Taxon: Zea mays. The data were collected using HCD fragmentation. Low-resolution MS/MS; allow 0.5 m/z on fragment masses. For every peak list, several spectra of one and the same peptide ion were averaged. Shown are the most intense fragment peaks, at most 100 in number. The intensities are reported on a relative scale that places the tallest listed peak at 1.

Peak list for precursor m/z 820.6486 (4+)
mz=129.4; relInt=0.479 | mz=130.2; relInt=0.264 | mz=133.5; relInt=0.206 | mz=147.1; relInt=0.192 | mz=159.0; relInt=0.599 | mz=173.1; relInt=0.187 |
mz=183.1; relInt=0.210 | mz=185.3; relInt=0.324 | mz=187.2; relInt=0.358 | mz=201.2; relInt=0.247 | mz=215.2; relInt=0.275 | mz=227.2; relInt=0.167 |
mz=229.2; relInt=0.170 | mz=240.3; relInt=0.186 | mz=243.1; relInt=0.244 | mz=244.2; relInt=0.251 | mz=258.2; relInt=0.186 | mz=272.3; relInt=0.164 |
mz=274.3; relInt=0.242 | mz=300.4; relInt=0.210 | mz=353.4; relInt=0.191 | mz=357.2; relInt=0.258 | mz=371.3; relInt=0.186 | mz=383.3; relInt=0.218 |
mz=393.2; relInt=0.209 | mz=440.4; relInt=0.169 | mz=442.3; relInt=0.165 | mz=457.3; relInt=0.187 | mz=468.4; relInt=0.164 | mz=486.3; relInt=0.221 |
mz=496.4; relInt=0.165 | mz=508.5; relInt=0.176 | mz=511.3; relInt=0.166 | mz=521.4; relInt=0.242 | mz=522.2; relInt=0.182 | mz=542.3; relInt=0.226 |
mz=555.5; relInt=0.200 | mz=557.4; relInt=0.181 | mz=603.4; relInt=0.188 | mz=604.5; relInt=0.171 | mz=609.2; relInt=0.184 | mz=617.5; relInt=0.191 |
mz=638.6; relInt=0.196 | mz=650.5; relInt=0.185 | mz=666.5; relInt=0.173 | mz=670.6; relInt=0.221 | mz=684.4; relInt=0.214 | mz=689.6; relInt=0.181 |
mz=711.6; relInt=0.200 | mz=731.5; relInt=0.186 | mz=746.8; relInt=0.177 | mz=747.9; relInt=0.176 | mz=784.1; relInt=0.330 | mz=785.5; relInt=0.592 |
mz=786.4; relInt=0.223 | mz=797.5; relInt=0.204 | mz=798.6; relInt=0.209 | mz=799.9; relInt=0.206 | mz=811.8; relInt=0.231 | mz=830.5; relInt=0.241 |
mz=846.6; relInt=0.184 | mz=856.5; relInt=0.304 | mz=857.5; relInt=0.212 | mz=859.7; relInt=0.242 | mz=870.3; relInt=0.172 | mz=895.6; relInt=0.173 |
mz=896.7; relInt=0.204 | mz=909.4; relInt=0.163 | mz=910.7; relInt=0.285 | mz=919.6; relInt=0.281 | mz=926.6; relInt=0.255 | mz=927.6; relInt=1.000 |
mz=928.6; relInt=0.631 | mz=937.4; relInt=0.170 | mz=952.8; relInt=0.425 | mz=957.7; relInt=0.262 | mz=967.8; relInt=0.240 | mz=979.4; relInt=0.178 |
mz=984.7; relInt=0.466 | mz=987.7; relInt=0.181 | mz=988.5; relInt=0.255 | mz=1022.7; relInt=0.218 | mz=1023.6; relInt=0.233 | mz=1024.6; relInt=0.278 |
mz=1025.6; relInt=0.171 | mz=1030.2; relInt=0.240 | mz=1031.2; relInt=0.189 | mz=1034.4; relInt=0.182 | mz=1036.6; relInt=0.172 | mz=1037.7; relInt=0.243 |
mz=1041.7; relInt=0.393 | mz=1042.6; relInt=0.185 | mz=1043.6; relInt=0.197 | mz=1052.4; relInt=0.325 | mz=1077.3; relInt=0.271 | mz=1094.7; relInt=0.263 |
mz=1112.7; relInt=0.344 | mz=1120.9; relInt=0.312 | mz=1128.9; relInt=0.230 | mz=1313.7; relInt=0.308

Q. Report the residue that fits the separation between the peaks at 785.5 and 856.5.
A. The difference is 71.0, which corresponds to alanine (A), residue mass 71.0.

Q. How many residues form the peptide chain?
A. Length: 29 residues.

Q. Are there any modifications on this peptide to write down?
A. Negative.

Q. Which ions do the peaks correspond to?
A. y1 147.1, W immonium 159.0, b3 371.3, b4 486.3, b5 557.4, y5 650.5, b6 670.6, b7 785.5, b7 13C 786.4, y6 797.5, b8 856.5, b8 13C 857.5, y15²⁺ 870.3, y7-NH3 909.4, y7 926.6, b9 or y16²⁺ 927.6, b18²⁺ 984.7, b10-NH3 1023.6, y8 1041.7, y8 13C 1042.6, y18²⁺ 1077.3, y9 1112.7, y19²⁺ 1120.9, b12 1313.7

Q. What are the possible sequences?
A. KIEDAIDAAISWLDANQLAEADEFEDKMK (0.99)